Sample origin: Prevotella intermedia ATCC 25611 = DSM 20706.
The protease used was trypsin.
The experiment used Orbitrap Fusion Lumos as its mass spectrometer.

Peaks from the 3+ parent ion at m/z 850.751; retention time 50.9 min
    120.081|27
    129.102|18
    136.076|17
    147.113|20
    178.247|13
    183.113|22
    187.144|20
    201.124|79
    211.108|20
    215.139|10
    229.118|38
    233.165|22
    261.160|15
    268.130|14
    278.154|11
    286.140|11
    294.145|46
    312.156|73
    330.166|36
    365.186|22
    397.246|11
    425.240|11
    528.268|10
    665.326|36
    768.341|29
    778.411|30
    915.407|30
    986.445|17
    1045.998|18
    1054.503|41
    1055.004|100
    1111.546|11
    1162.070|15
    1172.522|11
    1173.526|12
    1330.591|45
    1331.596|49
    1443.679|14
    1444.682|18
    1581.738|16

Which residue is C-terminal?
Residue: lysine (K).

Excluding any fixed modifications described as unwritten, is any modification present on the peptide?
Yes, specifically carbamidomethylation on C19.

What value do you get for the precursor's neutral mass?
It is 2549.231 Da, since (m/z − 1.00728) × 3 gives that value.

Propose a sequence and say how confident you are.
- EVTLPSTIEHIGTWAFGSC[Carbamidomethyl]VSMK (99%)

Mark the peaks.
147.113 is y1, 278.154 is y2, 365.186 is y3, 768.341 is y7, 915.407 is y8, 986.445 is y9, 1172.522 is y10, 1330.591 is y12, 1443.679 is y13, 1054.503 is y19²⁺, 229.118 is b2, 330.166 is b3, 129.102 is y1-H2O, 1045.998 is y19-NH3²⁺, 211.108 is b2-H2O, 312.156 is b3-H2O, 425.240 is b4-H2O, 201.124 is a2, 187.144 is int TL-CO, 215.139 is int TL, 268.130 is int PST-H2O, 286.140 is int PST, 528.268 is int PSTIE, 665.326 is int PSTIEH, 120.081 is Imm-F, 1055.004 is y19²⁺ M+1, 1173.526 is y10 M+1, 1331.596 is y12 M+1, 1444.682 is y13 M+1

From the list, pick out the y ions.
y1, y2, y3, y7, y8, y9, y10, y12, y13 and y19.

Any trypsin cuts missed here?
None.

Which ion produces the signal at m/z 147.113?
m/z: 147.113 | Ion: y1 | Description: the last residue (K), charge 1+

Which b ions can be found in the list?
b2 and b3.